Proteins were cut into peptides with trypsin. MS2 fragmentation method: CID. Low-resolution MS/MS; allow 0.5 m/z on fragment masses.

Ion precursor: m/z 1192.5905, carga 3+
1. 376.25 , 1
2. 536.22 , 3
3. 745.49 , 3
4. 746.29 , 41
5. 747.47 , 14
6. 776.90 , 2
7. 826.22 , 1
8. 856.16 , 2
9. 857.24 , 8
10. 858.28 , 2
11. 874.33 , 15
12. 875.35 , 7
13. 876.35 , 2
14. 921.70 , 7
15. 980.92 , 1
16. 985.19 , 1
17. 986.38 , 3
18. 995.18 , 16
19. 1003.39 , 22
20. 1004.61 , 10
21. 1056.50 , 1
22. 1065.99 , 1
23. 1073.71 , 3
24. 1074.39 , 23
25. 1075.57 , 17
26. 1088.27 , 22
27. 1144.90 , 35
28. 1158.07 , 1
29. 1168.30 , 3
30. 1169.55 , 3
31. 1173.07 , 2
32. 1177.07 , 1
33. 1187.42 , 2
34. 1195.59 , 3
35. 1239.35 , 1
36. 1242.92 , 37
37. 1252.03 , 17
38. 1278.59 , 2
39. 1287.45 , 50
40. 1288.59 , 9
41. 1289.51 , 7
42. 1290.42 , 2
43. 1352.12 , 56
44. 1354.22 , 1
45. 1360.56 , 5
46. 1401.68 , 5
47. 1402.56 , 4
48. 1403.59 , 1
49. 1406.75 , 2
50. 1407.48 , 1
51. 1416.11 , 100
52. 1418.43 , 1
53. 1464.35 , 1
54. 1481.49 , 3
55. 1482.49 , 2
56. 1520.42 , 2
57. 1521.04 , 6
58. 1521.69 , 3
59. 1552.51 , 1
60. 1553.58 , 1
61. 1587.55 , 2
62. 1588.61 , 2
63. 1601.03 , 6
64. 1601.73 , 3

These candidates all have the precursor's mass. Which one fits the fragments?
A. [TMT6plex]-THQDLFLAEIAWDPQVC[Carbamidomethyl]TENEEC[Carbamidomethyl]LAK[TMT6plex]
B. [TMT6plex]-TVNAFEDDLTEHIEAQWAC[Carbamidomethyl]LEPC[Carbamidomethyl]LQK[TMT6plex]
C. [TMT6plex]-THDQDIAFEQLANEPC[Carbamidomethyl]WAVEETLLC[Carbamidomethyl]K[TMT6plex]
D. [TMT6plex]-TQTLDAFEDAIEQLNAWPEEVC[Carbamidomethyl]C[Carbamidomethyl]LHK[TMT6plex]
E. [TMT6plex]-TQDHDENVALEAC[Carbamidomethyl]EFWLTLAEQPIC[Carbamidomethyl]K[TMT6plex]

E: [TMT6plex]-TQDHDENVALEAC[Carbamidomethyl]EFWLTLAEQPIC[Carbamidomethyl]K[TMT6plex].

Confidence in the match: firm, 99%
Labelled peaks: y2 (536.22), y4 (746.29), y5 (874.33), y6 (1003.39), y7 (1074.39), y9 (1288.59), y10 (1401.68), b5 (826.22), b8 (1168.30), b11 (1481.49), b12²⁺ (776.90), b15²⁺ (995.18), b16²⁺ (1088.27), b17²⁺ (1144.90), b19²⁺ (1252.03), b20²⁺ (1287.45), b21²⁺ (1352.12), b22²⁺ (1416.11), y8-H2O (1169.55), b19-H2O²⁺ or b19-NH3²⁺ (1242.92), y4 isotope (747.47), y5 isotope (875.35), y7 isotope (1075.57), y9 isotope (1289.51), y10 isotope (1402.56), b11 isotope (1482.49)